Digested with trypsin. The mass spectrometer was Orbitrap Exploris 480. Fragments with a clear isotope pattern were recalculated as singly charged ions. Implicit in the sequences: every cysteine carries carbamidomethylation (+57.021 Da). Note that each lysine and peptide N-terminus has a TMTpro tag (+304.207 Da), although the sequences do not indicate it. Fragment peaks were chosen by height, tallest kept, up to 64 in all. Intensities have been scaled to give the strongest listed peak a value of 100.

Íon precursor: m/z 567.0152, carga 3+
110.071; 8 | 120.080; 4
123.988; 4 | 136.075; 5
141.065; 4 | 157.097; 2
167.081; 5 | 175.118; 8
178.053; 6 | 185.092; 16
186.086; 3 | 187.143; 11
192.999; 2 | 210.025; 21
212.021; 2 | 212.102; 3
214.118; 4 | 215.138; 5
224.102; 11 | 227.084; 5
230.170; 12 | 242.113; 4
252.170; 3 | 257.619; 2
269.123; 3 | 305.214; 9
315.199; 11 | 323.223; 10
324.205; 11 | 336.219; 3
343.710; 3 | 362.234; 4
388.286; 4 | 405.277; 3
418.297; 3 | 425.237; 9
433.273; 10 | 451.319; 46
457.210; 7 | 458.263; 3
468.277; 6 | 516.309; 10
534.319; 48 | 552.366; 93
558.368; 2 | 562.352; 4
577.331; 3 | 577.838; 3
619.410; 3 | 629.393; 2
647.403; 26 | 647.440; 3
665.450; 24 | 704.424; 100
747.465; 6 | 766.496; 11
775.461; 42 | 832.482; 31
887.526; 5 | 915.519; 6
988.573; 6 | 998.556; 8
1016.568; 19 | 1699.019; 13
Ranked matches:
- GATLGAGTTLTK: high
PTMs: only the fixed ones
Monoisotopic mass: 1698.0173 Da
Precursor mass error: +3.8 ppm
Explained intensity: 69%
Bonds covered: 11 of 11
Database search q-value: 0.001
Precursor neutral mass: 1698.024 Da
Residues whose order the peaks leave open: none
Interpreted peaks: [(186.086, "internal GAG"), (187.143, "internal TL-CO"), (215.138, "internal TL"), (305.214, "intact tag"), (362.234, "b1"), (405.277, "a2"), (433.273, "b2"), (451.319, "y1"), (516.309, "b3-H2O"), (534.319, "b3"), (552.366, "y2"), (619.410, "a4"), (629.393, "b4-H2O"), (647.403, "b4"), (647.440, "y3-H2O"), (665.450, "y3"), (704.424, "b5"), (747.465, "a6"), (766.496, "y4"), (775.461, "b6"), (832.482, "b7"), (915.519, "b8-H2O"), (1016.568, "b9-H2O"), (1699.019, "p")]